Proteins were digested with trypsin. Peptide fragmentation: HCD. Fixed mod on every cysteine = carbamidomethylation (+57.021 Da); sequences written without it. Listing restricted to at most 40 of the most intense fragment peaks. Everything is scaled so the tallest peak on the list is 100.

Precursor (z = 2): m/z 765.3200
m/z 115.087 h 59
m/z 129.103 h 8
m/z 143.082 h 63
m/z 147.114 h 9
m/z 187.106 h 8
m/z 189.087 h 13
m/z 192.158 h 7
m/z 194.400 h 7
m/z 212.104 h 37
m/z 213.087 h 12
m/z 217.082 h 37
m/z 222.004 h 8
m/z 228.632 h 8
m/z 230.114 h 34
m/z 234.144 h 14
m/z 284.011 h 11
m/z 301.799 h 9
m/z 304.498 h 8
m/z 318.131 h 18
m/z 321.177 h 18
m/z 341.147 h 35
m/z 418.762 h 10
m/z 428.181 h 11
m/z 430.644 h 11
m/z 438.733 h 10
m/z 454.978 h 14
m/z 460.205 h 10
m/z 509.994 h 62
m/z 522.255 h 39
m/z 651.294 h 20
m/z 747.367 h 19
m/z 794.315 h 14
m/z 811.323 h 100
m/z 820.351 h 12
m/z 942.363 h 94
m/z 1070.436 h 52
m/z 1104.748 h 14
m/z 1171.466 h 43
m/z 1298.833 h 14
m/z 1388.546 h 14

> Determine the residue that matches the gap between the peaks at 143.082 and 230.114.
That is a gap of 87.032, so it matches serine (S) (residue mass 87.032).

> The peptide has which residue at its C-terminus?
K (lysine).

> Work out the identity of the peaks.
115.087 is a1, 129.103 is y1-H2O, 143.082 is b1, 147.114 is y1, 189.087 is internal-SE-CO, 212.104 is b2-H2O, 217.082 is internal-SE, 230.114 is b2, 234.144 is y2, 318.131 is internal-SET, 321.177 is y3, 341.147 is b3-H2O, 460.205 is b4, 522.255 is y5, 651.294 is y6, 811.323 is y7, 942.363 is y8, 1070.436 is y9, 1171.466 is y10

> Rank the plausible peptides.
1. (carb)-VSETQMCESNSSK (confidence 90%)

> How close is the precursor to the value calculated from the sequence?
The theoretical m/z is 765.3140, which gives an error of +7.9 ppm.

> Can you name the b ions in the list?
b1, b2 and b4.

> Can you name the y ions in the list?
y1, y2, y3, y5, y6, y7, y8, y9 and y10.

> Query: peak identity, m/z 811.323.
m/z: 811.323 | Ion: y7 | Description: the last 7 residues (CESNSSK), charge 1+